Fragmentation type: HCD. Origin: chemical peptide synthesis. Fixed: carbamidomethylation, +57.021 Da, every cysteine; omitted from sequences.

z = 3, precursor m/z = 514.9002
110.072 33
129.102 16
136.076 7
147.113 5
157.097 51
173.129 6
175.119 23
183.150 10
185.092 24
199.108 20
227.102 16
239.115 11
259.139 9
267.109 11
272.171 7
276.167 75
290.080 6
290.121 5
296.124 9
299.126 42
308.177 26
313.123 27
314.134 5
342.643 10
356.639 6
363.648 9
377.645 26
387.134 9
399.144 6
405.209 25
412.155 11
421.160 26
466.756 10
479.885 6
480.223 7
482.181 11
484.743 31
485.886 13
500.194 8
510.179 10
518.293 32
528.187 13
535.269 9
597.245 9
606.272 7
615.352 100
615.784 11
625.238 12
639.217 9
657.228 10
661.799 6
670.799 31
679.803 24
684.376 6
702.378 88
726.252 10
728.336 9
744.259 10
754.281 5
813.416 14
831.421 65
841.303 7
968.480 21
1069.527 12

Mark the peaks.
| m/z | ion |
|---|---|
| 175.119 | y1 +R |
| 276.167 | y2 +T |
| 405.209 | y3 +E |
| 518.293 | y4 +L |
| 615.352 | y5 +P |
| 308.177 | y5++ |
| 702.378 | y6 +S |
| 831.421 | y7 +E |
| 968.480 | y8 +H |
| 484.743 | y8++ |
| 1069.527 | y9 +T |
| 535.269 | y9++ |
| 679.803 | y11++ +EC |
| 728.336 | y12++ +P |
| 485.886 | y12+++ |
| 185.092 | b2 +SP |
| 314.134 | b3 +E |
| 356.639 | b6++ +CTH |
| 421.160 | b7++ +E |
| 259.139 | y2-NH3 |
| 813.416 | y7-H2O |
| 606.272 | y10-H2O++ |
| 670.799 | y11-H2O++ |
| 296.124 | b3-H2O |
| 412.155 | b7-H2O++ |
| 157.097 | a2 |
| 199.108 | internal PE-CO |
| 227.102 | internal PE |
| 239.115 | internal TH |
| 267.109 | internal HE |
| 290.080 | internal EC |
| 387.134 | internal PEC |
| 399.144 | internal CTH |
| 528.187 | internal ECTH |
| 625.238 | internal PECTH |
| 754.281 | internal PECTHE |
| 110.072 | immonium H |

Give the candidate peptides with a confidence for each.
SPECTHESPLETR
Confidence in the match: confident, 99%
Close rivals: nothing close